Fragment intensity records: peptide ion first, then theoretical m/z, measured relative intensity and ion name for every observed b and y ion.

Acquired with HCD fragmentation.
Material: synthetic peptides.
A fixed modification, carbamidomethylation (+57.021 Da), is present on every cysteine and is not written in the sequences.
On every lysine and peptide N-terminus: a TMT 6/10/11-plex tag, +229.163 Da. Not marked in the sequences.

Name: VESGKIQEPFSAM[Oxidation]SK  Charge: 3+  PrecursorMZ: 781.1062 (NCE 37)
329.239 29 b(1)
376.276 39 y(1)
458.281 29 b(2)
463.308 42 y(2)
480.300 36 b(5)^2
506.770 3 y(7)^2
536.842 30 b(6)^2
545.313 8 b(3)
600.871 69 b(7)^2
602.335 6 b(4)
610.343 5 y(3)
665.393 100 b(8)^2
681.380 5 y(4)
713.919 20 b(9)^2
768.412 7 y(5)
787.453 25 b(10)^2
830.969 18 b(11)^2
866.488 14 b(12)^2
899.003 1 y(12)^2
942.519 3 y(13)^2
959.593 12 b(5)
983.521 4 b(14)^2
1007.040 2 y(14)^2
1012.534 11 y(7)
1072.677 7 b(6)
1141.576 2 y(8)
1200.735 9 b(7)
1329.778 13 b(8)
1660.931 1 b(11)
1966.036 3 b(14)

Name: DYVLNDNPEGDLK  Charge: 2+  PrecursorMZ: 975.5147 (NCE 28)
345.197 35 b(1)
376.276 31 y(1)
489.360 100 y(2)
508.260 32 b(2)
604.387 5 y(3)
607.329 50 b(3)
661.408 29 y(4)
720.413 35 b(4)
790.451 6 y(5)
834.456 16 b(5)
887.504 55 y(6)
949.483 98 b(6)
1001.547 81 y(7)
1063.526 34 b(7)
1116.573 14 y(8)
1230.616 28 y(9)
1289.621 14 b(9)
1343.700 29 y(10)
1442.769 8 y(11)
1461.670 35 b(11)
1574.754 6 b(12)
1605.832 6 y(12)

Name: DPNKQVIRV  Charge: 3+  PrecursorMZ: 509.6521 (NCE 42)
118.086 2 y(1)
274.187 5 y(2)
345.197 100 b(1)
387.271 5 y(3)
442.250 9 b(2)
457.279 37 b(4)^2
486.340 6 y(4)
521.308 52 b(5)^2
543.353 14 y(7)^2
556.293 4 b(3)
570.843 28 b(6)^2
591.880 60 y(8)^2
614.398 4 y(5)
627.385 12 b(7)^2
1140.678 1 b(6)

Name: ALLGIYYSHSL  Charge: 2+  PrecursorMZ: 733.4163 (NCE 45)
110.071 100 imm. H
132.102 1 y(1)
219.134 2 y(2)
301.207 37 b(1)
356.193 5 y(3)
414.291 44 b(2)
527.375 28 b(3)
584.397 96 b(4)
697.481 46 b(5)
860.544 18 b(6)
1023.608 2 b(7)

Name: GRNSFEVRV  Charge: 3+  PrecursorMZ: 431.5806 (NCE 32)
118.086 5 y(1)
222.150 18 b(2)^2
274.187 41 y(2)
279.172 8 b(3)^2
287.192 1 b(1)
322.688 9 b(4)^2
325.187 4 y(5)^2
373.256 46 y(3)
396.222 16 b(5)^2
443.293 3 b(2)
460.743 100 b(6)^2
502.298 35 y(4)
510.277 25 b(7)^2
649.367 16 y(5)
736.399 13 y(6)
850.442 4 y(7)
920.479 3 b(6)

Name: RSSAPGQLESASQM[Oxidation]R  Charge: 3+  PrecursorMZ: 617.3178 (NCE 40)
175.119 34 y(1)
193.639 4 b(1)^2
237.155 3 b(2)^2
269.126 2 y(4)^2
280.671 10 b(3)^2
316.190 9 b(4)^2
322.154 2 y(2)
364.716 10 b(5)^2
386.271 5 b(1)
393.227 19 b(6)^2
450.213 2 y(3)
457.256 100 b(7)^2
513.798 25 b(8)^2
537.245 8 y(4)
560.335 7 b(3)
578.320 38 b(9)^2
608.282 4 y(5)
621.836 20 b(10)^2
657.354 11 b(11)^2
695.314 15 y(6)
700.870 9 b(12)^2
728.425 2 b(5)
764.899 5 b(13)^2
785.447 25 b(6)
824.357 10 y(7)
913.505 37 b(7)
937.441 4 y(8)
1026.589 4 b(8)
1122.521 1 y(10)

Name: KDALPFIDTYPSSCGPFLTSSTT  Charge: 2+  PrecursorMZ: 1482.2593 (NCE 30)
496.225 4 y(5)
587.428 9 b(1)
609.309 5 y(6)
702.455 36 b(2)
773.492 22 b(3)
853.430 12 y(8)
860.490 3 b(11)^2
886.576 100 b(4)
904.006 6 b(12)^2
910.452 13 y(9)
983.629 3 b(5)
1027.537 7 b(14)^2
1056.048 16 b(15)^2
1070.482 8 y(10)
1130.697 20 b(6)
1157.514 6 y(11)
1178.108 33 b(17)^2
1234.650 27 b(18)^2
1243.781 29 b(7)
1285.174 14 b(19)^2
1328.690 5 b(20)^2
1341.599 59 y(13)
1358.808 44 b(8)
1372.206 3 b(21)^2
1422.730 3 b(22)^2
1459.856 16 b(9)
1504.662 3 y(14)
1622.919 41 b(10)
1807.004 3 b(12)

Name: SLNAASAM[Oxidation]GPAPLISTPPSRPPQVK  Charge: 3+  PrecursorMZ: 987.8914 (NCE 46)
317.202 74 b(1)
376.276 43 y(1)
399.258 6 y(5)^2
430.286 50 b(2)
475.344 19 y(2)
477.308 2 y(6)^2
544.329 100 b(3)
569.351 2 y(8)^2
603.403 11 y(3)
615.366 81 b(4)
617.877 15 y(9)^2
668.401 4 y(10)^2
686.403 72 b(5)
700.456 33 y(4)
711.917 1 y(11)^2
773.435 62 b(6)
797.508 79 y(5)
844.473 36 b(7)
873.527 4 y(14)^2
953.609 3 y(6)
991.508 5 b(8)
1048.529 9 b(9)
1059.601 2 y(18)^2
1137.694 7 y(8)
1234.747 35 y(9)
1335.795 5 y(10)
1422.827 15 y(11)
1535.911 5 y(12)
1746.047 3 y(14)

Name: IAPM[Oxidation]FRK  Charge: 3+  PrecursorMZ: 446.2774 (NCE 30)
266.692 4 y(2)^2
340.226 27 y(3)^2
343.254 21 b(1)
376.276 59 y(1)
414.291 100 b(2)
462.270 5 y(5)^2
481.278 6 b(6)^2
497.789 18 y(6)^2
511.344 2 b(3)
658.380 12 b(4)
805.448 2 b(5)

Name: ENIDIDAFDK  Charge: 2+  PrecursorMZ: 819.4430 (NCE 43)
359.213 60 b(1)
376.276 99 y(1)
473.256 68 b(2)
491.303 18 y(2)
586.340 17 b(3)
638.371 12 y(3)
701.367 100 b(4)
709.408 35 y(4)
814.451 10 b(5)
824.435 12 y(5)
929.478 44 b(6)
937.519 11 y(6)
1000.515 10 b(7)
1052.546 6 y(7)
1147.583 3 b(8)
1165.630 2 y(8)
1262.610 8 b(9)
1279.673 3 y(9)

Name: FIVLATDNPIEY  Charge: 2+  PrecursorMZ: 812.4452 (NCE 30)
182.081 5 y(1)
311.124 8 y(2)
377.239 5 b(1)
490.323 12 b(2)
521.261 18 y(4)
589.391 36 b(3)
702.475 52 b(4)
773.512 59 b(5)
874.560 15 b(6)
989.587 39 b(7)
1103.630 100 b(8)
1200.683 2 b(9)
1313.767 3 b(10)